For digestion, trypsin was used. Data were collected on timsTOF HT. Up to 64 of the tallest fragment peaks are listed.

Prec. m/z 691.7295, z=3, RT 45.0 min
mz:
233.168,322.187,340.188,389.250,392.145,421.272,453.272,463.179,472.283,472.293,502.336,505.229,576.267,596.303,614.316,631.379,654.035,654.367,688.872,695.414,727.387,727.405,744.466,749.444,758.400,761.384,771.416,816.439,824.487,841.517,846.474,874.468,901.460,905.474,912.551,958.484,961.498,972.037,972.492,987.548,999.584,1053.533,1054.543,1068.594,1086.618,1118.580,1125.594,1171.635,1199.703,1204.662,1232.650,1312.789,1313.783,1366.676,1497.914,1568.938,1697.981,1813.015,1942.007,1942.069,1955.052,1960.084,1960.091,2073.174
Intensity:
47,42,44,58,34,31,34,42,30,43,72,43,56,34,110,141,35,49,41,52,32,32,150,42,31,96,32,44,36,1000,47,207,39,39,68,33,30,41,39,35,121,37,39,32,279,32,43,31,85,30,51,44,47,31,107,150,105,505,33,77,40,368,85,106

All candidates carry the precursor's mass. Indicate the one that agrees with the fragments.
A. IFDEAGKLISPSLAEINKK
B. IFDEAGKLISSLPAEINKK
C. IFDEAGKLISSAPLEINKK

Select C (IFDEAGKLISSAPLEINKK). Match counts for b and y ions: 19 for A, 19 for B and 21 for C.

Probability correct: 0.99
Matched peaks: 233.168 [a2]; 340.188 [internal-PLE]; 389.250 [y3]; 392.145 [internal-FDE]; 453.272 [internal-PLEI]; 502.336 [y4]; 505.229 [b4]; 576.267 [b5]; 631.379 [y5]; 654.035 [y18^3]; 654.367 [y18^3 iso1]; 695.414 [internal-PLEINK]; 744.466 [y6]; 761.384 [b7]; 824.487 [y7-NH3]; 841.517 [y7]; 846.474 [a8]; 874.468 [b8]; 912.551 [y8]; 972.037 [y18-NH3^2]; 987.548 [b9]; 999.584 [y9]; 1068.594 [y10-H2O]; 1086.618 [y10]; 1199.703 [y11]; 1204.662 [a12]; 1232.650 [b12]; 1312.789 [y12]; 1313.783 [y12 iso1]; 1497.914 [y14]; 1568.938 [y15]; 1697.981 [y16]; 1813.015 [y17]; 1942.069 [y18-H2O]; 1960.084 [y18]; 2073.174 [precursor]